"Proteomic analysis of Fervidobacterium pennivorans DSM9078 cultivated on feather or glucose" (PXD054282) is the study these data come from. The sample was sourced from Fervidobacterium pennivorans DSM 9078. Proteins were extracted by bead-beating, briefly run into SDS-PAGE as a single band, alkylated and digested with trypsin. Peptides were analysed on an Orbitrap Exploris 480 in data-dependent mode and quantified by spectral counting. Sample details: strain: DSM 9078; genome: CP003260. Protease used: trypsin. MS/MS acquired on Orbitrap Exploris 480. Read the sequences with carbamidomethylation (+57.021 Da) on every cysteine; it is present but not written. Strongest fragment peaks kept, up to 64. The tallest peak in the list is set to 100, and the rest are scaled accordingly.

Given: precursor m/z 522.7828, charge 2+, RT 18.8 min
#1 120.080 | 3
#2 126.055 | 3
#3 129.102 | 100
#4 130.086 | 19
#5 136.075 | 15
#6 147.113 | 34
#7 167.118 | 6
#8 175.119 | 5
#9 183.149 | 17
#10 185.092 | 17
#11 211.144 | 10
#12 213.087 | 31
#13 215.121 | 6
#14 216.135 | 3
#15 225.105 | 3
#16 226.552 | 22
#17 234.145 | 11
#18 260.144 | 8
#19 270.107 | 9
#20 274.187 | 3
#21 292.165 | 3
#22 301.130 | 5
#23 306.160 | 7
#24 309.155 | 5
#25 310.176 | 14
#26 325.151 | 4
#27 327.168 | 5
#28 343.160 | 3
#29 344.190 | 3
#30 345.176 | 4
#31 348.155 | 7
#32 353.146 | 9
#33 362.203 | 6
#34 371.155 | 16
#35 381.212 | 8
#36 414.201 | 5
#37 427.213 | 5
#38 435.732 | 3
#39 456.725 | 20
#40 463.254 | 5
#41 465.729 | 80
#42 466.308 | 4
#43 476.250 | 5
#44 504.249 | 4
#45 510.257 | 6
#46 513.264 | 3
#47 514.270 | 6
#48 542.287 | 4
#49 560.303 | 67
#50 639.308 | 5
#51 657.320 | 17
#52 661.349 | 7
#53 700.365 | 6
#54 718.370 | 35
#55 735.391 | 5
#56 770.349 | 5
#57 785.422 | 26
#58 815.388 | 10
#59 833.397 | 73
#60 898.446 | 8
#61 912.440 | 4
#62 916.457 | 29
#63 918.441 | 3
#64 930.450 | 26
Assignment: KMKFEAYK
Conf.: confident
Mods: none
Molecular formula: C49H77N11O12S
Theoretical neutral mass: 1043.5474 Da
Precursor mass error: +3.5 ppm
Share of listed intensity explained: 39%
Bond coverage: 7 of 7
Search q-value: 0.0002
Protein: Acyl-CoA hydrolase (Ferpe_0538, H9UAY3)
Position in protein: 90-97
Precursor neutral mass: 1043.551 Da
Order not fixed by the main ion series: none
Peak labels: 129.102 -> y1-H2O, 718.370 -> b6-NH3, 147.113 -> y1, 916.457 -> y7, 785.422 -> y6, 130.086 -> y1-NH3, 657.320 -> y5, 136.075 -> imm. Y, 310.176 -> y2, 381.212 -> y3, 260.144 -> b2, 898.446 -> b7, 348.155 -> int(FEA), 514.270 -> precursor-NH3++, 510.257 -> y4, 639.308 -> y5-H2O, 735.391 -> b6, 476.250 -> int(KFEA), 120.080 -> imm. F, 292.165 -> y2-H2O
Likely interfering peptide: LPDGTPTQSK (2+, m/z 522.27): 211.144 -> b2, 234.145 -> y2, 362.203 -> y3, 463.254 -> y4, 560.303 -> y5, 661.349 -> y6, 833.397 -> y8, 930.450 -> y9